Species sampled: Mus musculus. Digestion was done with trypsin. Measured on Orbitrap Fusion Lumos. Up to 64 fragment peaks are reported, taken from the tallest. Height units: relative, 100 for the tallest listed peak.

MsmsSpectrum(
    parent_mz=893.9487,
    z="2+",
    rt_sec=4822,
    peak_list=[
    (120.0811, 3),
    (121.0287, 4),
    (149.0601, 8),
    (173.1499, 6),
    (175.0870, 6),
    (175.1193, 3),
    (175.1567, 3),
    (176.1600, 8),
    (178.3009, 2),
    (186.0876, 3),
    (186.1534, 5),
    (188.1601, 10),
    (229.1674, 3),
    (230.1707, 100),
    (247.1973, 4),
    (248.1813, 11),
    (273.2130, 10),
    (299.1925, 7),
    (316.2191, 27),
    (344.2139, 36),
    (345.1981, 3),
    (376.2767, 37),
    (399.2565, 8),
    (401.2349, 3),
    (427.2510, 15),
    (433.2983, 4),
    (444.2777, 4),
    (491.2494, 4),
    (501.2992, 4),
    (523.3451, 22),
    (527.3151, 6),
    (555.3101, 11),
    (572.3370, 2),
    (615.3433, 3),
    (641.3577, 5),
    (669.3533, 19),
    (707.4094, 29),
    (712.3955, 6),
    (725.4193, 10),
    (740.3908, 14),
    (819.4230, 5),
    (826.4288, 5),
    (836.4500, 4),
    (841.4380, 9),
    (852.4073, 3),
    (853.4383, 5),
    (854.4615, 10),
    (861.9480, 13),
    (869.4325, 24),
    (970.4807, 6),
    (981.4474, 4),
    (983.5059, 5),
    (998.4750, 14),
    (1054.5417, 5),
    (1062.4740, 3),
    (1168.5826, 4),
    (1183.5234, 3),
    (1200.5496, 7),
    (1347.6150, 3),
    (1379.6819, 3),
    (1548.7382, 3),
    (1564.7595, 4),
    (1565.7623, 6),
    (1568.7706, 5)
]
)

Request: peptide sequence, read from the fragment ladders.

Neutral precursor mass: 1785.883 Da, from m/z 893.9487 at charge 2+.

y series (read from the C-terminus; start 19.018, water plus a proton):
y1 376.2767: +357.2589 = K(+229.16)
y2 523.3451: +147.0684 = F
y 725.4193: +202.0742 = tentatively A + M, or D + S, order unknown
y 854.4615: +129.0422 = E
y 983.5059: +129.0444 = E
y 1054.5417: +71.0358 = A
y 1168.5826: +114.0409 = N
Delta (MH+ - last y): 618.31 = unidentified residues

Start at 1.007 (a proton) and follow the b series from the N-terminus:
b1 344.2139: +343.2066 = N with the terminal +229.16
b2 491.2494: +147.0355 = M(+15.99)
b 1062.4740: +571.2246 = unidentified residues
Taking water and the last b ion from MH+ leaves 706.41 = unidentified residues

Between the cleavages of b 491.2494 and y 1168.5826, by the precursor mass: 128.07 = Q

Partial sequence: [TMT6plex]-NM[Oxidation]QNAEE<202.0742>FK[TMT6plex].

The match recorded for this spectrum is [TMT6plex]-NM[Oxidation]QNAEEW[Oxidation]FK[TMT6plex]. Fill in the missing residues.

202.0742: W[Oxidation], 202.074 by calculation
Total: 1785.876 Da calculated, 1785.883 Da from the precursor.

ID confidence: fairly confident
Fragment annotation: 120.0811 = F immonium; 230.1707 = cleaved tag; 316.2191 = a1; 344.2139 = b1; 376.2767 = y1; 427.2510 = b2-CH4SO; 491.2494 = b2; 523.3451 = y2; 555.3101 = b3-CH4SO; 669.3533 = b4-CH4SO; 707.4094 = y3-H2O; 725.4193 = y3; 740.3908 = b5-CH4SO; 836.4500 = y4-H2O; 854.4615 = y4; 861.9480 = p-CH4SO++; 869.4325 = b6-CH4SO; 983.5059 = y5; 998.4750 = b7-CH4SO; 1054.5417 = y6; 1062.4740 = b7; 1168.5826 = y7; 1200.5496 = b8-CH4SO; 1347.6150 = b9-CH4SO; 1379.6819 = y9-CH4SO